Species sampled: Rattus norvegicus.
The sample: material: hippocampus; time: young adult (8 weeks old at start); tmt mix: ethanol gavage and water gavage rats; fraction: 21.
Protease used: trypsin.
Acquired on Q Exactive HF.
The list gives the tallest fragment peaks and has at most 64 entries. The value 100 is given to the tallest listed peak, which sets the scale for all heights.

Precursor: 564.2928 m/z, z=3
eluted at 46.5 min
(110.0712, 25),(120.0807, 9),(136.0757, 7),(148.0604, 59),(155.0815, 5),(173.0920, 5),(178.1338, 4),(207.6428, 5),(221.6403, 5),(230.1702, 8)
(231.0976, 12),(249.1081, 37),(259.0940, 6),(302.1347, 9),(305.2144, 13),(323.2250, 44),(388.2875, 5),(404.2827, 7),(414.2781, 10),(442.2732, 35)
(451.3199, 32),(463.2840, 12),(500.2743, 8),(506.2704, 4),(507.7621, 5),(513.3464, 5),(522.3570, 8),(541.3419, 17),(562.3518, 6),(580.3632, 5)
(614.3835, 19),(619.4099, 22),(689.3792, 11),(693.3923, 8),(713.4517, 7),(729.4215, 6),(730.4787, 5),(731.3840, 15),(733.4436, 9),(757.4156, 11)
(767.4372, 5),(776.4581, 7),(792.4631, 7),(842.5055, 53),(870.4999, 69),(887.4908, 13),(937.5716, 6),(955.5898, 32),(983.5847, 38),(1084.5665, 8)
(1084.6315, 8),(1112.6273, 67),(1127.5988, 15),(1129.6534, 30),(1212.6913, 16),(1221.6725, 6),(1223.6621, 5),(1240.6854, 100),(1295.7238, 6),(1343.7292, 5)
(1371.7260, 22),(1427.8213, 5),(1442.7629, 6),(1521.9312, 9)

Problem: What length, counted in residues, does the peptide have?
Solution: Residues: 12.

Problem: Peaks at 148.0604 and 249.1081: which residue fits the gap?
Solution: A difference of 101.0477 is observed; it matches threonine (T), residue mass 101.0477.

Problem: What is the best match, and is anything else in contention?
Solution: (+304.21)-LLSDHIEQMATE, 0.99

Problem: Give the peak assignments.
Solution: {"y1": 148.0604, "y2": 249.1081, "b4": 733.4436, "b5": 870.4999, "b6": 983.5847, "b7": 1112.6273, "b8": 1240.6854, "b9": 1371.7260, "b10": 1442.7629, "y2-H2O": 231.0976, "y3-H2O": 302.1347, "b8-NH3": 1223.6621, "a5": 842.5055, "a6": 955.5898, "a7": 1084.6315, "a8": 1212.6913, "a9": 1343.7292, "internal AT-H2O": 155.0815, "internal AT": 173.0920, "imm H": 110.0712, "whole tag": 305.2144}

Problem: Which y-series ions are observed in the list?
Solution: y1 and y2.

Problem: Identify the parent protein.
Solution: SBF1/SBF2 domain-containing protein (6430548M08Rikl, A6IZL7), residues 396 to 407.

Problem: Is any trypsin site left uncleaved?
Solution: None.